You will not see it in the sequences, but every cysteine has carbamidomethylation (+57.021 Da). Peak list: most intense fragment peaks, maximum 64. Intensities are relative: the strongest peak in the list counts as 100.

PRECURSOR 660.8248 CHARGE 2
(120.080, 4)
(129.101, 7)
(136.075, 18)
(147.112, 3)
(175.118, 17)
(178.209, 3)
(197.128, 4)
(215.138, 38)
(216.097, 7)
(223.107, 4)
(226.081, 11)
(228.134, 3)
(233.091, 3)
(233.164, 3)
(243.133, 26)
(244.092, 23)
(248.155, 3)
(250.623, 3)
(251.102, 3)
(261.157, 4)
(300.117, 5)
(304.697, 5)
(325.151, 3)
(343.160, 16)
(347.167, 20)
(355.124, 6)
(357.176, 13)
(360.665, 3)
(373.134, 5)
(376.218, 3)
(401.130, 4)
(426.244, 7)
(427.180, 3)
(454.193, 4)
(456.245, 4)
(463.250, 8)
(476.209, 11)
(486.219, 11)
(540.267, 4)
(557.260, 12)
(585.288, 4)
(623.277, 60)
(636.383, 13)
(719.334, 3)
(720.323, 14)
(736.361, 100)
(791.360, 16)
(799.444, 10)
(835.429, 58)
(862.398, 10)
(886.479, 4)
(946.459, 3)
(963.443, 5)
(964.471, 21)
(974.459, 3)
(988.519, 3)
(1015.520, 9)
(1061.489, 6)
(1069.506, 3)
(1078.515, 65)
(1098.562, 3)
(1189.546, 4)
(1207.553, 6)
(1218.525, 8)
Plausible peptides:
* LENEVIFEGDR: 0.99
Modifications: none | Molecular formula: C57H89N15O21 | Calculated monoisotopic mass: 1319.6357 Da | Matched intensity: 72% | Bond coverage: 9 of 10 | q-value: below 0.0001 | Species: Flavobacterium johnsoniae | Observed mass: 1319.635 Da | Order not shown by the fragments: G9-D10
Matched peaks:
- y_6+, 736.361
- y_9+, 1078.515
- y_5+, 623.277
- y_7+, 835.429
- a_2+, 215.138
- b_2+, 243.133
- internal EN, 244.092
- y_8+, 964.471
- y_3+, 347.167
- y_1+, 175.118
- internal NEV, 343.160
- b_3+, 357.176
- y_4+, 476.209
- internal EN-H2O, 226.081
- b_4+, 486.219
- internal EN-CO, 216.097
- y_10+, 1207.553
- y_9-NH3+, 1061.489
- internal ENE-H2O, 355.124
- internal ENE, 373.134
- y_10-H2O+, 1189.546
- b_5+, 585.288
- immonium F, 120.080
- internal IF, 261.157
- internal NEVI, 456.245
- internal NEV-H2O, 325.151
- internal IF-CO, 233.164
- y_8-H2O+, 946.459
- y_6-NH3+, 719.334

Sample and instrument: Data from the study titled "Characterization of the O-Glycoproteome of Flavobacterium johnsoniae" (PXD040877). The sample material stems from Flavobacterium johnsoniae UW101. Sample details: strain: UW101; extract: SDS-PAGE gel bands, trypsin digest. Proteins were proteolysed with trypsin. Mass spectrometer: Orbitrap Fusion Lumos.